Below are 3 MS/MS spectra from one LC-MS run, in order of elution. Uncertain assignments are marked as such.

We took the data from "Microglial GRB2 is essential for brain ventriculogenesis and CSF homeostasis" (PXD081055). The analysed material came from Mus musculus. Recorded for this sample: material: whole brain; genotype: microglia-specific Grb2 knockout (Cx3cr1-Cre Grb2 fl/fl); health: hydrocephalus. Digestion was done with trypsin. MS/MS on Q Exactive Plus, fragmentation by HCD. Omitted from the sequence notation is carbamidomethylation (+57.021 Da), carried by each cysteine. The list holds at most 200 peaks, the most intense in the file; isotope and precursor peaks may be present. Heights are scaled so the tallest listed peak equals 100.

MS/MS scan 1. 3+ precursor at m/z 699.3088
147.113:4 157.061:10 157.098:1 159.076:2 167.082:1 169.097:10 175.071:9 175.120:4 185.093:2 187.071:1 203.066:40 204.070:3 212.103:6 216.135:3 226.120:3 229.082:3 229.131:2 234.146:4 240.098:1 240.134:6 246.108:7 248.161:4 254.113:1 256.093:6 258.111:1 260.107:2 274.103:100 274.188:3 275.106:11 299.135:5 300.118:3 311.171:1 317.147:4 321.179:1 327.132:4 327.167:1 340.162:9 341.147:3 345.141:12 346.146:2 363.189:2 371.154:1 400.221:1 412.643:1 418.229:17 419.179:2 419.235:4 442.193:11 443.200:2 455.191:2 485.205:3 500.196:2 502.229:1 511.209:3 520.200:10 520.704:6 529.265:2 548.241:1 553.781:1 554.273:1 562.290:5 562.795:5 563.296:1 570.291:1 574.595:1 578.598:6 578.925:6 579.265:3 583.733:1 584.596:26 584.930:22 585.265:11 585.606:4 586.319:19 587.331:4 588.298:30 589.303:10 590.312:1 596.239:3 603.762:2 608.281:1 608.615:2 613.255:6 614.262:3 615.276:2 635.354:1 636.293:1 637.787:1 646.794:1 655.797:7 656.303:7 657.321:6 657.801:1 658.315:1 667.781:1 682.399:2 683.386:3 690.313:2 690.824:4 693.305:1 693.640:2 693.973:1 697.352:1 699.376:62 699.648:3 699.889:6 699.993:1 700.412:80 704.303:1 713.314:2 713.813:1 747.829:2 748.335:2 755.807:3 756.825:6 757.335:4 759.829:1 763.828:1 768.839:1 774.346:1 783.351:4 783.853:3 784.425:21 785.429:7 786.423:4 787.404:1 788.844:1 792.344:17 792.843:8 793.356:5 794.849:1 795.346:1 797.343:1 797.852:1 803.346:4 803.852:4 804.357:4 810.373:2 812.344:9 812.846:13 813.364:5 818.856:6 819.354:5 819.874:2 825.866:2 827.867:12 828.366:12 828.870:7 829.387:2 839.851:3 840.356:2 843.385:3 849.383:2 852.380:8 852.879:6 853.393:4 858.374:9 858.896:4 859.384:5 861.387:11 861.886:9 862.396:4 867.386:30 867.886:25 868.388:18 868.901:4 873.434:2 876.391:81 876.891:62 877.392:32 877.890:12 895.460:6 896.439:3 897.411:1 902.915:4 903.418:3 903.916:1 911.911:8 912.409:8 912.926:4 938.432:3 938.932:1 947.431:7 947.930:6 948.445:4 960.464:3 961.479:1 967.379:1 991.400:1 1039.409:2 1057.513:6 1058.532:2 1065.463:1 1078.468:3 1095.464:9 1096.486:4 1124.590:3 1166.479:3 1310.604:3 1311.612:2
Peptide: unidentified

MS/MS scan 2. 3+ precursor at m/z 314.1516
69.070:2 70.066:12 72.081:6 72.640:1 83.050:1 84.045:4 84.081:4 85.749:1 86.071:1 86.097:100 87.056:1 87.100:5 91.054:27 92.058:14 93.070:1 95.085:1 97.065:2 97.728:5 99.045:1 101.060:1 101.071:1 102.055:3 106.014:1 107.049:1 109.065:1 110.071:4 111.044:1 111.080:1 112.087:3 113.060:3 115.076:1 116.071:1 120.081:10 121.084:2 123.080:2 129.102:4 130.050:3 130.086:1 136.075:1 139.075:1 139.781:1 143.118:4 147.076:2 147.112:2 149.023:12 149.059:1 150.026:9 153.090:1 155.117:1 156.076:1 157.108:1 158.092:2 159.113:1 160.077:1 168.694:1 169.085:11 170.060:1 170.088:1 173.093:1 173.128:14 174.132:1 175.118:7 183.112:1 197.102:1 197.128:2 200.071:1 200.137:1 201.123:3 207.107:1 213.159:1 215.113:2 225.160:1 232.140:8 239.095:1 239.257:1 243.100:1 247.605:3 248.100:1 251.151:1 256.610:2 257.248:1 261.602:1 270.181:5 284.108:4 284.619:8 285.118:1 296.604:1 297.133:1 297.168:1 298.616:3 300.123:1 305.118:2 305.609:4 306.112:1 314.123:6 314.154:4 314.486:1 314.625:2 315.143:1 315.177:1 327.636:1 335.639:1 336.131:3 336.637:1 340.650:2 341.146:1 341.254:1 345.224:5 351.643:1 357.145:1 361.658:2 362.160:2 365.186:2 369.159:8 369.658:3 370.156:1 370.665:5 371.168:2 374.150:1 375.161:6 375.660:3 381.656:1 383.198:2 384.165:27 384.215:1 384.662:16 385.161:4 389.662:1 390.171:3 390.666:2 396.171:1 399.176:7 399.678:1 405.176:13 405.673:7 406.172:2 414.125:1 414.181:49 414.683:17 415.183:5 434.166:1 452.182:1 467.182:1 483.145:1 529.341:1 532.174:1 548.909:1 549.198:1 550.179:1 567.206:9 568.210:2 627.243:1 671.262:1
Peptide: LSLDELGR and a calcium ion in place of two protons (+37.947 Da), position not fixed by the fragments
Assignment confidence: fairly high
Interpreted peaks:
ion	m/z
imm L/I	86.097
imm L/I M+1	87.100
imm R-NH3	112.087
y(1)-H2O	157.108
y(1)-NH3	158.092
a(2)	173.128
a(2) M+1	174.132
y(1)	175.118
b(2)-H2O	183.112
b(2)	201.123
y(2)-NH3	215.113
y(2)	232.140
y(4)-H2O^2	247.605
y(4)-NH3^2	248.100
y(4)^2	256.610
y(5)-H2O^2	305.118
y(5)-NH3^2	305.609
y(5)-NH3^2 M+1	306.112
prec^3	314.154
prec^3 M+1	314.486
y(3)	345.224
y(6)-H2O^2	361.658
y(6)-H2O^2 M+1	362.160
y(6)^2	370.665
y(6)^2 M+1	371.168
y(7)-H2O^2	405.176
y(7)^2	414.181
y(7)^2 M+1	414.683
y(7)^2 M+2	415.183
y(5)	627.243

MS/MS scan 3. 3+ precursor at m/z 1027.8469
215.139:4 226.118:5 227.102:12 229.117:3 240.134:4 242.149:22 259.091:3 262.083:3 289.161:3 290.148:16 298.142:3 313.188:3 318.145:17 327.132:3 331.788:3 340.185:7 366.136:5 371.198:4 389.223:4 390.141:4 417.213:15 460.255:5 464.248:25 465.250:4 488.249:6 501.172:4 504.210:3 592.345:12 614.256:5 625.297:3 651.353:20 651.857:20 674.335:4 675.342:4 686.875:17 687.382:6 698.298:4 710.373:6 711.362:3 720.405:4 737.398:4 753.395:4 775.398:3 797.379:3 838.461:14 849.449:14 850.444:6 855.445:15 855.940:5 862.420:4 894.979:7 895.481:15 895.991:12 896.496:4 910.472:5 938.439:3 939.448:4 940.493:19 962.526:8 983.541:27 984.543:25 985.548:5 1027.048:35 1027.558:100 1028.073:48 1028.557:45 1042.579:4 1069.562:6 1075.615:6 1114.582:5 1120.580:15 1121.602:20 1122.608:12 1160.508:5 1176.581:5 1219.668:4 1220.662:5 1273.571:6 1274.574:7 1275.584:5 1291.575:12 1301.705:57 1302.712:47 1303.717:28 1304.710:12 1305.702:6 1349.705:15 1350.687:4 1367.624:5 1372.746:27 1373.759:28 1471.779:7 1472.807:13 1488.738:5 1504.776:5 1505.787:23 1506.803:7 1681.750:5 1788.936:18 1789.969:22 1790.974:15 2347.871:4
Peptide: IQAGNM(+15.99)LGTACGTPGYVAPELLEQKPYGK at M+2
Assignment confidence: fairly high
Interpreted peaks:
ion	m/z
b(2)	242.149
internal-APE	298.142
b(3)	313.188
internal-PGY	318.145
internal-PEL	340.185
internal-AGNM(+15.99)	390.141
internal-PGYV	417.213
y(4)	464.248
y(4) M+1	465.250
internal-PGYVA	488.249
y(5)	592.345
b(6)-NH3	614.256
y(11)^2	651.353
y(11)^2 M+1	651.857
y(12)^2	686.875
y(12)^2 M+1	687.382
internal-PELLEQ	710.373
y(6)	720.405
b(8)-CH4SO	737.398
y(7)	849.449
y(16)^2	894.979
y(16)^2 M+1	895.481
y(16)^2 M+2	895.991
y(16)^2 M+3	896.496
y(8)	962.526
y(9)	1075.615
b(13)-H2O	1273.571
b(13)-H2O M+1	1274.574
b(13)-H2O M+2	1275.584
b(13)	1291.575
y(11)	1301.705
y(11) M+1	1302.712
y(11) M+2	1303.717
y(11) M+3	1304.710
y(12)	1372.746
y(12) M+1	1373.759
y(16)	1788.936